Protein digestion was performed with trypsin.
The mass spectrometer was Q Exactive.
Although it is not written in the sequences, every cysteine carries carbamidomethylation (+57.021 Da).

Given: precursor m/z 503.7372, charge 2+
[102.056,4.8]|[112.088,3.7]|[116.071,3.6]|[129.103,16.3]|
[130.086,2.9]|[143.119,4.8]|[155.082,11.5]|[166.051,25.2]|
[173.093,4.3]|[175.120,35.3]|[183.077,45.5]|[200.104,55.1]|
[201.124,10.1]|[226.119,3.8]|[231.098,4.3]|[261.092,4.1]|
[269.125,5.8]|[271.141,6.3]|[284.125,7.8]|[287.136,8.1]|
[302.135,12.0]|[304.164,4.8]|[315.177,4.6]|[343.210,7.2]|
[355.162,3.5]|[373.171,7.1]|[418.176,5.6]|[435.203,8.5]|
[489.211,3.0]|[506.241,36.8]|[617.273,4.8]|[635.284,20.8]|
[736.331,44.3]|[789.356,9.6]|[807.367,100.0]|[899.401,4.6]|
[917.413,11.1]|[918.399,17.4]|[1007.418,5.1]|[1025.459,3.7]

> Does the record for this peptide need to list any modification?
No, there is none to report.

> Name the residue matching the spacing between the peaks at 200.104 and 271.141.
The peaks are 71.037 apart, matching alanine (A) with residue mass 71.037.

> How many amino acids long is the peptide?
9 amino acid residues.

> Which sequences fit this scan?
  AQATEAMER (99%)

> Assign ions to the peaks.
y7+: 807.367
b2+: 200.104
b2-NH3+: 183.077
y6+: 736.331
y4+: 506.241
y1+: 175.120
y5+: 635.284
y8-NH3+: 918.399
int ATE: 302.135
int AT-H2O: 155.082
y8-H2O+: 917.413
y7-H2O+: 789.356
y3+: 435.203
y2-NH3+: 287.136
int ATE-H2O: 284.125
int ATEA: 373.171
b3+: 271.141
y3-NH3+: 418.176
y5-H2O+: 617.273
y2+: 304.164
E immonium: 102.056
int AT: 173.093
int TE: 231.098
int ME: 261.092
R-NH3 immonium: 112.088
b4-NH3+: 355.162
y4-NH3+: 489.211

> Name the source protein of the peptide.
Treponemal membrane protein A (HMPREF9195_01440, A0AA87NPU8, Treponema medium), residues 258 to 266.

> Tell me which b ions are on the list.
b2 and b3.